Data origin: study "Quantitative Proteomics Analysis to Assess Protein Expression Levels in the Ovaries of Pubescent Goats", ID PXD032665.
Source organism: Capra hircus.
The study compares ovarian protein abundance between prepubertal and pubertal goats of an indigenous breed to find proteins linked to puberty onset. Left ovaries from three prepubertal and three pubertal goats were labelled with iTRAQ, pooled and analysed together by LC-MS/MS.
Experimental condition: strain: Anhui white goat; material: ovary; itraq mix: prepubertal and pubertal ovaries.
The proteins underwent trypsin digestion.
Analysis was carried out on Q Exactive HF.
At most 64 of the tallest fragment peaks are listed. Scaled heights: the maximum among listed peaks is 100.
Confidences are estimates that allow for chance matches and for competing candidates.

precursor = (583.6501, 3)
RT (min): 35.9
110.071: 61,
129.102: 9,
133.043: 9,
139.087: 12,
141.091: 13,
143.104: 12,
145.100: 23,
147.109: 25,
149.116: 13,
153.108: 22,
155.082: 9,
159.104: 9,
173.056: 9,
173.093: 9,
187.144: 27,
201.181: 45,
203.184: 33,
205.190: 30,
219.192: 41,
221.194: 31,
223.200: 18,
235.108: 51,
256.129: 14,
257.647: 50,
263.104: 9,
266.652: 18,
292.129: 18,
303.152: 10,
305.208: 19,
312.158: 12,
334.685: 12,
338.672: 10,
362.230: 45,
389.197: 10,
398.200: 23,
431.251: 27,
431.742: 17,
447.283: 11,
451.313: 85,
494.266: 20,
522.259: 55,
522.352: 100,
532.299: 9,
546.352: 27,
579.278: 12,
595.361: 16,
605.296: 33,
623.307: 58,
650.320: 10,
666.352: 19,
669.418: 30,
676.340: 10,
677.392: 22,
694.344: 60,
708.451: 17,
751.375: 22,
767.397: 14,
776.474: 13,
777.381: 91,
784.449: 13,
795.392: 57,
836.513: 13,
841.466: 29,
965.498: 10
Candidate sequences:
* (+304.21)-GC(+57.02)TATLGN(+0.98)FAK(+304.21), 99%
Modifications: an iTRAQ 8-plex tag on the N-terminus, carbamidomethylation on C2, deamidation on N8 and an iTRAQ 8-plex tag on K11; Molecular formula: C62[13C]14H125N19[15N]2O23S; Precursor error: -5.9 ppm; Share of listed intensity explained: 47%; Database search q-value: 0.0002; Order not shown by the fragments: none
Fragment assignments: 133.043 Imm-C(cam), 155.082 int TA-H2O, 173.056 int GN(+0.98), 173.093 int TA, 305.208 whole tag, 362.230 b1+, 451.313 y1+, 494.266 a2+, 522.259 b2+, 522.352 y2+, 605.296 b3-H2O+, 623.307 b3+, 666.352 a4+, 669.418 y3+, 676.340 b4-H2O+, 694.344 b4+, 767.397 a5+, 777.381 b5-H2O+, 784.449 y4+, 795.392 b5+, 841.466 y5+, 965.498 b7+